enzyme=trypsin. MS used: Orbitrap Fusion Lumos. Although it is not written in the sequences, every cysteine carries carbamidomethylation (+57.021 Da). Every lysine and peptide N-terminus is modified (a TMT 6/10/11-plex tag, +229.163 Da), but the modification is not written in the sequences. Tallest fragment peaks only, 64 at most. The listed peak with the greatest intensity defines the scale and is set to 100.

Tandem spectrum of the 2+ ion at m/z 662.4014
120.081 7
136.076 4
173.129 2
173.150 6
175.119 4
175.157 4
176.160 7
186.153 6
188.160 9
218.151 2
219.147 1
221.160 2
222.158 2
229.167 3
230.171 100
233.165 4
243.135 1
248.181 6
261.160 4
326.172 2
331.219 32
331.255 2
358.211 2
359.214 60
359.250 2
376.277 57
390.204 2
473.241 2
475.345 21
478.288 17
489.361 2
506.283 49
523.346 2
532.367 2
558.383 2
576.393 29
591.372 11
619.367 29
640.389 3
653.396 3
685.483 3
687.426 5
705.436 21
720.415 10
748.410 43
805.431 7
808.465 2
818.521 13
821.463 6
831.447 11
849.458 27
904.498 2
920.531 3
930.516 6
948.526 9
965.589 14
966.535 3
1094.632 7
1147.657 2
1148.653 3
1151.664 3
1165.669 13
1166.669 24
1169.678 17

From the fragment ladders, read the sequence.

The precursor sits at m/z 662.4014 with charge 2+, so the neutral mass is 1322.788 Da.

y-ion series, C-terminus onward, starting at 19.018 (water plus a proton):
y1 376.277: +357.259 = K(+229.16)
y2 475.345: +99.068 = V
y3 576.393: +101.048 = T
y4 705.436: +129.043 = E
y5 818.521: +113.085 = L/I
y6 965.589: +147.068 = F
Going from the last y ion to the whole peptide (MH+): 358.21 = E with the terminal +229.16

b-ion series, N-terminus onward, starting at 1.007 (a proton):
b1 359.214: +358.207 = E with the terminal +229.16
b2 506.283: +147.069 = F
b3 619.367: +113.084 = L/I
b4 748.410: +129.043 = E
b5 849.458: +101.048 = T
b6 948.526: +99.068 = V
Between the last b ion and the whole peptide (MH+ - H2O): 357.26 = K(+229.16)

EFLETVK matches; calculated mass 1322.785 Da. The masses do not tell L from I, so that choice is not read from the ladders.

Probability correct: 0.99
Ions assigned: 120.081 (Imm-F); 230.171 (whole tag); 233.165 (internal FL-28); 243.135 (internal LE); 261.160 (internal FL); 331.219 (a1); 359.214 (b1); 359.250 (y1-17); 376.277 (y1); 390.204 (internal FLE); 475.345 (y2); 478.288 (a2); 506.283 (b2); 558.383 (y3-18); 576.393 (y3); 591.372 (a3); 619.367 (b3); 653.396 (parent-18^2+); 687.426 (y4-18); 705.436 (y4); 720.415 (a4); 748.410 (b4); 818.521 (y5); 821.463 (a5); 831.447 (b5-18); 849.458 (b5); 920.531 (a6); 930.516 (b6-18); 948.526 (b6); 965.589 (y6)